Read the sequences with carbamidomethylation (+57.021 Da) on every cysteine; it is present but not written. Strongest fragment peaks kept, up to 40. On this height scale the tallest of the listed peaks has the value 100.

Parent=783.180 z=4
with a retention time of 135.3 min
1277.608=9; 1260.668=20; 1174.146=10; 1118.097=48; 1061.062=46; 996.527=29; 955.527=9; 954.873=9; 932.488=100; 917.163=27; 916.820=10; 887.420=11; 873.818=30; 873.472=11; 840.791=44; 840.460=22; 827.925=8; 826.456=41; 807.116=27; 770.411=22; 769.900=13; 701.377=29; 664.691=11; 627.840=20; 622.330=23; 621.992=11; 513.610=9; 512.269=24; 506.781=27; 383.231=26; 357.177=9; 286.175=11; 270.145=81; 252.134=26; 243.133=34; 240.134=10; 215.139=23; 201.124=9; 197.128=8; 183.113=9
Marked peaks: int. VT-H2O 183.113, int. VT 201.124, int. LE-CO 215.139, int. LE 243.133, b2-H2O 252.134, b2 270.145, int. TAL 286.175, int. NLE 357.177, b3 383.231, y9++ 506.781, b4 512.269, y13+++ 513.610, y16+++ 621.992, y16+++ isotope 622.330, y11++ 627.840, y17+++ 664.691, y12++ 701.377, y13++ 769.900, y14++ 826.456, y22+++ 840.460, y22+++ isotope 840.791, y23+++ 873.472, y16++ 932.488, y17++ 996.527, y18++ 1061.062, y20++ 1174.146
Proposed sequence: (ac)-LNLEVTALIEKPDIHFLEPLESGRPTR, probability 99%
Mods: acetylation on the N-terminus; Explained intensity: 74%; Cleavages seen: 13 of 26; Residues the ladder does not order: L1-N2, T6-A7, P12-D13, L17-E18, P19-R27

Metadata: Sample: Homo sapiens. Conditions of this sample: material: monocyte culture supernatant (secretome); method: SDS-PAGE in-gel digest, nanoLC-MS/MS Q Exactive HCD, label-free. The proteins underwent trypsin digestion. Peptide fragmentation: HCD.